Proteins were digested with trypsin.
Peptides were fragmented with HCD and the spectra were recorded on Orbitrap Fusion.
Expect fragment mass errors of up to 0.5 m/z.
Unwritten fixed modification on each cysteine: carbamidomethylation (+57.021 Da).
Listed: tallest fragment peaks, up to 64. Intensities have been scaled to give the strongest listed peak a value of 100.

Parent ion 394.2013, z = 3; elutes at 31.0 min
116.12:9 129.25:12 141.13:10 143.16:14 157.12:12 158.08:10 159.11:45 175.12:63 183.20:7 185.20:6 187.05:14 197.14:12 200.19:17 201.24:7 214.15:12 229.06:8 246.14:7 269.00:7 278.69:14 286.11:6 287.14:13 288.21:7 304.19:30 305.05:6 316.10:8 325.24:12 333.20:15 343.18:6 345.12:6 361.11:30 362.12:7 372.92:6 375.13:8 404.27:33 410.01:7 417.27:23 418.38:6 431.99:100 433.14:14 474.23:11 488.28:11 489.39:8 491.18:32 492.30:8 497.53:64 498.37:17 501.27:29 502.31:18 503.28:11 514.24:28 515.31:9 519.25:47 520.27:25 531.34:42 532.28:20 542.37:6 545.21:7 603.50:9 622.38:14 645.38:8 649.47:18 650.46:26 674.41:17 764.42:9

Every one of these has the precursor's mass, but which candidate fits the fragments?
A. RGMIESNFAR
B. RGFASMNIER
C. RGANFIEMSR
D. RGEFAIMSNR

B - RGFASMNIER. Match counts for b and y ions: 9 for A, 13 for B, 6 for C and 5 for D.

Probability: 0.99
Annotated peaks: 157.12 y1-H2O | 175.12 y1 | 197.14 b2-NH3 | 214.15 b2 | 286.11 y2-H2O | 287.14 y2-NH3 | 304.19 y2 | 333.20 a3 | 343.18 b3-H2O | 361.11 b3 | 362.12 b3 isotope | 375.13 y6 2+ | 404.27 a4 | 417.27 y3 | 418.38 y3 isotope | 501.27 b5-H2O | 514.24 y4-NH3 | 515.31 y4-NH3 isotope | 519.25 b5 | 531.34 y4 | 532.28 y4 isotope | 650.46 b6 | 764.42 b7